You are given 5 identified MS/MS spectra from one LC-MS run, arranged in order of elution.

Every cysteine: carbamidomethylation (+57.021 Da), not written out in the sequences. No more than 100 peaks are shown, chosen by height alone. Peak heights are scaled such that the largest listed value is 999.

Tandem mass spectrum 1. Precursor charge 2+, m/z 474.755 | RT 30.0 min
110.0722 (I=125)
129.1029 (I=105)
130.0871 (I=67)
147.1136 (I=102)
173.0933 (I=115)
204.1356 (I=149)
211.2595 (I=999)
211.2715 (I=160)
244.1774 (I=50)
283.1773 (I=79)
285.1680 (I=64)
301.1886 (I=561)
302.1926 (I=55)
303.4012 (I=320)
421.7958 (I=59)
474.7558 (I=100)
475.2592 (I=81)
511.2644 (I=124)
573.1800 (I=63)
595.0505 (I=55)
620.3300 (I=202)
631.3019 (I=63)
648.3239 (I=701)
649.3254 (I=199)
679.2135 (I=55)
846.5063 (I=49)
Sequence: QRPEHPGK (0.99)
Share of listed intensity explained: 59% | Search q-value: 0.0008
Fragment matches: 147.1136: y1, 204.1356: y2, 301.1886: y3, 285.1680: b2, 511.2644: b4, 648.3239: b5, 129.1029: y1-H2O, 130.0871: y1-NH3, 283.1773: y3-H2O, 631.3019: b5-NH3, 620.3300: a5, 474.7558: prec²⁺, 110.0722: imm H, 302.1926: y3 isotope, 475.2592: prec²⁺ isotope, 649.3254: b5 isotope

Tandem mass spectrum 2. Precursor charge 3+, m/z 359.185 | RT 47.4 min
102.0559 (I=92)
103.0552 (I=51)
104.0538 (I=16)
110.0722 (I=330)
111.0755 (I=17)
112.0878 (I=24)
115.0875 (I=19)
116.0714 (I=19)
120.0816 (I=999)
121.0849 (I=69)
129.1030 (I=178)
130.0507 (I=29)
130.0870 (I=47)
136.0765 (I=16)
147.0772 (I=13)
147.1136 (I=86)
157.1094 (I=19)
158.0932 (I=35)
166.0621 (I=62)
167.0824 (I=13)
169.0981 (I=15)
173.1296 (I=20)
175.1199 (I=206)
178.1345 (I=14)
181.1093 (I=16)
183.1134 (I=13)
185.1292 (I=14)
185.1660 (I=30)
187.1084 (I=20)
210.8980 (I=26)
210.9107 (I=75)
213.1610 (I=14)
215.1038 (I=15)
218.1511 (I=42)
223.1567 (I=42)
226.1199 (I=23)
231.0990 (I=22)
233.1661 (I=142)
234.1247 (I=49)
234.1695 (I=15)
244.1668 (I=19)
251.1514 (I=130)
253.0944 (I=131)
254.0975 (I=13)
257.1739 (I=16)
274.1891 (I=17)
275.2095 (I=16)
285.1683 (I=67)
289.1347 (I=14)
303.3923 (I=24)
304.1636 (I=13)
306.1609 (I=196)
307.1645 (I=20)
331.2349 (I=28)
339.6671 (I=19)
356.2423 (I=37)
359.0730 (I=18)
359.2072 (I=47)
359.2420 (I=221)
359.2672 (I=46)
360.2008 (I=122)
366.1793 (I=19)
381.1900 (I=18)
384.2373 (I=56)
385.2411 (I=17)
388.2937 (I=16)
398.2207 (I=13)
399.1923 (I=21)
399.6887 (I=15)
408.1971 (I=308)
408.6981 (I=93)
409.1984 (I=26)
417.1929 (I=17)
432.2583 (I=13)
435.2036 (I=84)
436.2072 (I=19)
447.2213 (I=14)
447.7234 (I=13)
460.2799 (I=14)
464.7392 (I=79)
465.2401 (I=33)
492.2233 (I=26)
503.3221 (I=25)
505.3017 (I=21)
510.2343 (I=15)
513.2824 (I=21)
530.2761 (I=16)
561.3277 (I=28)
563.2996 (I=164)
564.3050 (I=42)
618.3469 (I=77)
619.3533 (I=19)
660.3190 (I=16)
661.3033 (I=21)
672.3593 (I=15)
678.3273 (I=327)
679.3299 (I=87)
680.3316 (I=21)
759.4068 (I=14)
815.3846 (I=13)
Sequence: FLHDKEMR (0.99)
Share of listed intensity explained: 66% | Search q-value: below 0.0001
Fragment matches: 175.1199: y1, 306.1609: y2, 435.2036: y3, 563.2996: y4, 678.3273: y5, 339.6671: y5²⁺, 815.3846: y6, 408.1971: y6²⁺, 464.7392: y7²⁺, 398.2207: b3, 157.1094: y1-H2O, 158.0932: y1-NH3, 289.1347: y2-NH3, 417.1929: y3-H2O, 660.3190: y5-H2O, 661.3033: y5-NH3, 399.1923: y6-H2O²⁺, 233.1661: a2, 223.1567: int LH-CO, 251.1514: int LH, 253.0944: int HD, 366.1793: int LHD, 381.1900: int HDK, 510.2343: int HDKE, 102.0559: imm E, 104.0538: imm M, 110.0722: imm H, 112.0878: imm R-NH3, 120.0816: imm F, 111.0755: imm H isotope, 121.0849: imm F isotope, 234.1695: a2 isotope, 254.0975: int HD isotope, 307.1645: y2 isotope, 408.6981: y6²⁺ isotope, 409.1984: y6²⁺ 2nd isotope, 436.2072: y3 isotope, 465.2401: y7²⁺ isotope, 564.3050: y4 isotope, 679.3299: y5 isotope, 680.3316: y5 2nd isotope
Looks chimeric with: RQVETELAK/3 at m/z 358.54, with 147.1136: y1, 218.1511: y2, 285.1683: b2, 331.2349: y3, 384.2373: b3, 460.2799: y4, 513.2824: b4, 561.3277: y5

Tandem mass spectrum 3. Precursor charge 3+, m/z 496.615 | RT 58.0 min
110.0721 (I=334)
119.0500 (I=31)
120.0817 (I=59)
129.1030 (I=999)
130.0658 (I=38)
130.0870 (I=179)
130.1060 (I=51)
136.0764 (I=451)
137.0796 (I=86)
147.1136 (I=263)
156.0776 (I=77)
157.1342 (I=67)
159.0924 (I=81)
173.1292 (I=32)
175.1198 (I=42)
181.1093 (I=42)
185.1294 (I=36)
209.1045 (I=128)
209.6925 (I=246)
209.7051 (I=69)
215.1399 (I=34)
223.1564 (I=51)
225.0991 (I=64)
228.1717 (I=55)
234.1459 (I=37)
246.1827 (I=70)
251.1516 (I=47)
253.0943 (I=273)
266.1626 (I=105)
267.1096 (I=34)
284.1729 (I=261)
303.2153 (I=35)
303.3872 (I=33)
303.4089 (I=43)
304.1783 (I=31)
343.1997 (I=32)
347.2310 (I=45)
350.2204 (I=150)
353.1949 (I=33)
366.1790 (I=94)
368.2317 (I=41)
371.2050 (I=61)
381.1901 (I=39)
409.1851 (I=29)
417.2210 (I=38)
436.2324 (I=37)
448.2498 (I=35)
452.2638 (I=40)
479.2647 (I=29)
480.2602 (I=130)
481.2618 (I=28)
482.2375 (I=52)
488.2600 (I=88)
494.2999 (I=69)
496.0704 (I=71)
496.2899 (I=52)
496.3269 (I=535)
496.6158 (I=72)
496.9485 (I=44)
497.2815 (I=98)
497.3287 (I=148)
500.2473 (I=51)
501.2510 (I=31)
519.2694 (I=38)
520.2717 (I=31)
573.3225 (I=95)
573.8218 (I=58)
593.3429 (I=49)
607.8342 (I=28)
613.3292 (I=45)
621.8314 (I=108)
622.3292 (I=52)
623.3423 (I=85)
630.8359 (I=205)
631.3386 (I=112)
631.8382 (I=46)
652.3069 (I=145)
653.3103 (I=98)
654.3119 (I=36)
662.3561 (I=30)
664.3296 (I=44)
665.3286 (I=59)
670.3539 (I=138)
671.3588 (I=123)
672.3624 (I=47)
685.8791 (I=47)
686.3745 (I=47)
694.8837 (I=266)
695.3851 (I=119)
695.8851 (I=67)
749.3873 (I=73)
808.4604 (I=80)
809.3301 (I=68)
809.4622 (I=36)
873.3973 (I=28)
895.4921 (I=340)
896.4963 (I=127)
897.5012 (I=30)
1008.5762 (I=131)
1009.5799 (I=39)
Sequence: VKDHISGKEFTVK (0.99)
Share of listed intensity explained: 49% | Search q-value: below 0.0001
Fragment matches: 147.1136: y1, 246.1827: y2, 347.2310: y3, 494.2999: y4, 623.3423: y5, 808.4604: y7, 895.4921: y8, 448.2498: y8²⁺, 1008.5762: y9, 573.3225: y10²⁺, 630.8359: y11²⁺, 694.8837: y12²⁺, 228.1717: b2, 343.1997: b3, 480.2602: b4, 593.3429: b5, 621.8314: b11²⁺, 129.1030: y1-H2O, 130.0870: y1-NH3, 685.8791: y12-H2O²⁺, 686.3745: y12-NH3²⁺, 452.2638: a4, 496.6158: prec³⁺, 366.1790: int DHI, 381.1901: int KDH, 110.0721: imm H, 120.0817: imm F, 130.1060: y1-H2O isotope, 481.2618: b4 isotope, 496.9485: prec³⁺ isotope, 573.8218: y10²⁺ isotope, 622.3292: b11²⁺ isotope, 631.3386: y11²⁺ isotope, 631.8382: y11²⁺ 2nd isotope, 695.3851: y12²⁺ isotope, 695.8851: y12²⁺ 2nd isotope, 809.4622: y7 isotope, 896.4963: y8 isotope, 897.5012: y8 2nd isotope, 1009.5799: y9 isotope
Looks chimeric with: HALGGTDYGIEHSK/3 at m/z 495.58, with 209.1045: b2, 234.1459: y2, 371.2050: y3, 436.2324: b5, 500.2473: y4, 613.3292: y5, 652.3069: b7, 670.3539: y6

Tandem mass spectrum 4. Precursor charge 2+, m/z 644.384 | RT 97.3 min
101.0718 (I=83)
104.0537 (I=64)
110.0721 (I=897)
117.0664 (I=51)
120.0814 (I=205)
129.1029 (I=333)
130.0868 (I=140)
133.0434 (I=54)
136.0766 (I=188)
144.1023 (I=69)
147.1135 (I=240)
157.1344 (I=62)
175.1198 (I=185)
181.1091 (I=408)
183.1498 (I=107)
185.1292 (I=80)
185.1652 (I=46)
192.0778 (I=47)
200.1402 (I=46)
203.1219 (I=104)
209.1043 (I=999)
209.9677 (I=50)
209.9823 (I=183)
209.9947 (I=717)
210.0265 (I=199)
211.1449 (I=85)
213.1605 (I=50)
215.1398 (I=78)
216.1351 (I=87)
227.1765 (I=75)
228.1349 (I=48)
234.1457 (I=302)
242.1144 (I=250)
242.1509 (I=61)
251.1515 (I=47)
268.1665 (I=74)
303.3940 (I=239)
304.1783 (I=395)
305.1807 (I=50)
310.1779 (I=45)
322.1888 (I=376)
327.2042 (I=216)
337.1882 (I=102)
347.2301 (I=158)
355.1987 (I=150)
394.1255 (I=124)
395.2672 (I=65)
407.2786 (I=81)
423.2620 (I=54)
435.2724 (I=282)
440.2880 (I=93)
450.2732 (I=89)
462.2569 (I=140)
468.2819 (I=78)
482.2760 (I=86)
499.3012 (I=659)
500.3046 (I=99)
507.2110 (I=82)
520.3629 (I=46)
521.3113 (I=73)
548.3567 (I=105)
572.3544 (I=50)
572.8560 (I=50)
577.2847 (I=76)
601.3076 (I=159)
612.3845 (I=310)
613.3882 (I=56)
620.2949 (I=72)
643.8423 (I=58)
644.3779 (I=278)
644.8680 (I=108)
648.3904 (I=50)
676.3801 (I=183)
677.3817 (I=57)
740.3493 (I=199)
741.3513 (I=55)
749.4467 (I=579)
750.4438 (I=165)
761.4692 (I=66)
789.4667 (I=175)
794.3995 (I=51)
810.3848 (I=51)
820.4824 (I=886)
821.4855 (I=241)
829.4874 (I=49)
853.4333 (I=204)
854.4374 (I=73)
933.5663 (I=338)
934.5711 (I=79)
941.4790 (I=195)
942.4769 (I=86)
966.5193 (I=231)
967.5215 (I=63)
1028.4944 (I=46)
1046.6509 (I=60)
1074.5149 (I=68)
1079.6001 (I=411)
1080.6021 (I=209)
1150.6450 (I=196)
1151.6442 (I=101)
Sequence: SGPLLAHIPLNR (0.99)
Share of listed intensity explained: 40% | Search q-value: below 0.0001
Fragment matches: 175.1198: y1, 499.3012: y4, 612.3845: y5, 749.4467: y6, 820.4824: y7, 933.5663: y8, 1046.6509: y9, 572.3544: y10²⁺, 242.1144: b3, 355.1987: b4, 468.2819: b5, 676.3801: b7, 789.4667: b8, 482.2760: y4-NH3, 337.1882: b4-H2O, 450.2732: b5-H2O, 521.3113: b6-H2O, 117.0664: a2, 327.2042: a4, 440.2880: a5, 761.4692: a8, 644.3779: prec²⁺, 268.1665: int GPL, 395.2672: int PLLA, 110.0721: imm H, 500.3046: y4 isotope, 572.8560: y10²⁺ isotope, 613.3882: y5 isotope, 677.3817: b7 isotope, 750.4438: y6 isotope, 821.4855: y7 isotope, 934.5711: y8 isotope
Looks chimeric with: HALIIYDDLSK/2 at m/z 644.36, with 147.1135: y1, 209.1043: b2, 234.1457: y2, 322.1888: b3, 347.2301: y3, 435.2724: b4, 462.2569: y4, 548.3567: b5, 577.2847: y5, 740.3493: y6, 853.4333: y7, 941.4790: b8, 966.5193: y8, 1079.6001: y9, 1150.6450: y10

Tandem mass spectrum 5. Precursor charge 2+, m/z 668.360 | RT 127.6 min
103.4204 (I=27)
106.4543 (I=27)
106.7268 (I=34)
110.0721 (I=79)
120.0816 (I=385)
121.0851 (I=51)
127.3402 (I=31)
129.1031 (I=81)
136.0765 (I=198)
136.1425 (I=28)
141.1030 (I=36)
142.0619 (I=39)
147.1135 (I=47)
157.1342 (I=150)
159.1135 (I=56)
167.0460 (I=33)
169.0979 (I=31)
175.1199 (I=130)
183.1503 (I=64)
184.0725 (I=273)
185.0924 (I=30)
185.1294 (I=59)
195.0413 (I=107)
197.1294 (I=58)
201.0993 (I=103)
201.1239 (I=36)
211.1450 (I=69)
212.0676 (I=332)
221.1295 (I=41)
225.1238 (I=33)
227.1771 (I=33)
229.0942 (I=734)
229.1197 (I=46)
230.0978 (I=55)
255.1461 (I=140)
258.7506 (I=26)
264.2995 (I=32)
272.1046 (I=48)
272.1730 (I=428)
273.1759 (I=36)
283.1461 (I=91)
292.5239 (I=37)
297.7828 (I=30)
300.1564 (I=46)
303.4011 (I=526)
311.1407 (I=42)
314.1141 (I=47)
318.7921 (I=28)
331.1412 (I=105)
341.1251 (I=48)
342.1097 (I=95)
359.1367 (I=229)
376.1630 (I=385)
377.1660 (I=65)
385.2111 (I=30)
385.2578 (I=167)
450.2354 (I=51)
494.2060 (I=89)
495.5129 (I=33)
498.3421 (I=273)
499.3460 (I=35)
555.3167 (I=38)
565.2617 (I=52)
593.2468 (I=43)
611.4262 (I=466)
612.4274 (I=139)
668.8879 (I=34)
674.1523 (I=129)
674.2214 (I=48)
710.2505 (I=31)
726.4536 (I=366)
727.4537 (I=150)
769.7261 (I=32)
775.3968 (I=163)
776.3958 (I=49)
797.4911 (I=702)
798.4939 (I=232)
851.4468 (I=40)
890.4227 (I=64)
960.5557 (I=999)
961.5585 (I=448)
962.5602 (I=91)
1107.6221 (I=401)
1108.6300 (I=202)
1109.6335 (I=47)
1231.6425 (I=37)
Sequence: NNFYADILLPR (0.99)
Share of listed intensity explained: 72% | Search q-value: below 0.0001
Fragment matches: 175.1199: y1, 272.1730: y2, 385.2578: y3, 498.3421: y4, 611.4262: y5, 726.4536: y6, 797.4911: y7, 960.5557: y8, 1107.6221: y9, 229.0942: b2, 376.1630: b3, 255.1461: y2-NH3, 212.0676: b2-NH3, 359.1367: b3-NH3, 201.0993: a2, 183.1503: int LP-CO, 201.1239: int DI-CO, 211.1450: int LP, 227.1771: int IL, 229.1197: int DI, 283.1461: int FY-CO, 300.1564: int ADI, 311.1407: int FY, 120.0816: imm F, 136.0765: imm Y, 121.0851: imm F isotope, 230.0978: b2 isotope, 273.1759: y2 isotope, 377.1660: b3 isotope, 499.3460: y4 isotope, 612.4274: y5 isotope, 727.4537: y6 isotope, 798.4939: y7 isotope, 961.5585: y8 isotope, 962.5602: y8 2nd isotope, 1108.6300: y9 isotope, 1109.6335: y9 2nd isotope

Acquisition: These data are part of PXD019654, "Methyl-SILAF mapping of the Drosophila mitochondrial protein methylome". organism=Drosophila melanogaster. Larvae grown on holidic food with light or isotope-labelled serine; total larval proteins reduced, alkylated, trypsin-digested, desalted on C18; LC-MS/MS on Q Exactive HF. The peptides result from digestion with trypsin. Fragmentation method: HCD.